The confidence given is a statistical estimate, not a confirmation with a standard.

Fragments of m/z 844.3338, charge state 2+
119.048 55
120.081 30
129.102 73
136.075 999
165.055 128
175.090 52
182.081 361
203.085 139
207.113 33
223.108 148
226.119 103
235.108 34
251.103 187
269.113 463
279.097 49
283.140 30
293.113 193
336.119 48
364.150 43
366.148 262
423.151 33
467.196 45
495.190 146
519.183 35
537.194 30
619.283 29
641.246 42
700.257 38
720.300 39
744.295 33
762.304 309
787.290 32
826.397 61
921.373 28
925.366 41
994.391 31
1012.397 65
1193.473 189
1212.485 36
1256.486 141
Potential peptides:
1. MAYEPQGGSGYDYSY - 99%
Chemical formula: C75H98N16O27S
Intensity explained: 75%
Bonds covered: 8 of 14
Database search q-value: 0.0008
Measured neutral mass: 1686.653 Da
Identified fragments:
- Imm-Y, 136.075
- a_2, 175.090
- y_1, 182.081
- b_2, 203.085
- internal AY-CO, 207.113
- internal PQ, 226.119
- internal AY, 235.108
- y_2-H2O, 251.103
- y_2, 269.113
- internal YD, 279.097
- internal PQG, 283.140
- internal YE, 293.113
- internal GYD, 336.119
- internal AYE, 364.150
- b_3, 366.148
- internal SGYD, 423.151
- a_4, 467.196
- b_4, 495.190
- b_6, 720.300
- b_9, 921.373
- y_11, 1193.473
- b_12, 1256.486

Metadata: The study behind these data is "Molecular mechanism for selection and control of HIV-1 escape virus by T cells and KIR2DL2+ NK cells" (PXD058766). The study's record names Homo sapiens and Human immunodeficiency virus 1. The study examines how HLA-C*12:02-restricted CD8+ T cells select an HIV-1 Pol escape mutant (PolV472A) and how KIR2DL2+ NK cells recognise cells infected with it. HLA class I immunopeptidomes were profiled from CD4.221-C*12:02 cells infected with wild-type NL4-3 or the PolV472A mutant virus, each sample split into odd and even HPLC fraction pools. The peptides under study were measured in the absence of a protease digestion step. Data were collected on Q Exactive HF.